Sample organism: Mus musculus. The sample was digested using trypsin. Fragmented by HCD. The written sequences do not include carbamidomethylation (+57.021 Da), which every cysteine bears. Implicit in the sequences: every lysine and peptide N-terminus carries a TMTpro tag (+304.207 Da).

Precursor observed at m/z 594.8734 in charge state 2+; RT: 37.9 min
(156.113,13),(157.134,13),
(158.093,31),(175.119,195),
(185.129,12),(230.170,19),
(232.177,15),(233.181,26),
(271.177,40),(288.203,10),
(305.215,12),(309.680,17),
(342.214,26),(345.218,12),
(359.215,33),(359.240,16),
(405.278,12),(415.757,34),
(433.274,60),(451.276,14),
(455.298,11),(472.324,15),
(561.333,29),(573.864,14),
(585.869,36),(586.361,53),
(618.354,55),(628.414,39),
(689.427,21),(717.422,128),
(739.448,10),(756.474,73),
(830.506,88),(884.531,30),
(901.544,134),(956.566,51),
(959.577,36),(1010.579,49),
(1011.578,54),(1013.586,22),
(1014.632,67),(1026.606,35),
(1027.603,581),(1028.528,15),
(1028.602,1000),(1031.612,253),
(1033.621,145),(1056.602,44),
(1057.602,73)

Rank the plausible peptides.
#1 QQGVLALR (0.99)

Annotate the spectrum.
* 158.093 = y1-NH3
* 175.119 = y1
* 271.177 = y2-NH3
* 288.203 = y2
* 305.215 = tag ion
* 342.214 = y3-NH3
* 359.240 = y3
* 405.278 = a1
* 433.274 = b1
* 455.298 = y4-NH3
* 472.324 = y4
* 561.333 = b2
* 585.869 = prec-H2O^2
* 586.361 = prec-NH3^2
* 618.354 = b3
* 628.414 = y6
* 689.427 = a4
* 717.422 = b4
* 739.448 = y7-NH3
* 756.474 = y7
* 830.506 = b5
* 901.544 = b6
* 1014.632 = b7

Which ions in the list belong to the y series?
y1, y2, y3, y4, y6 and y7.

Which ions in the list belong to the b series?
b1, b2, b3, b4, b5, b6 and b7.

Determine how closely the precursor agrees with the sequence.
Using the theoretical m/z of 594.8728, one obtains an error of +1.0 ppm.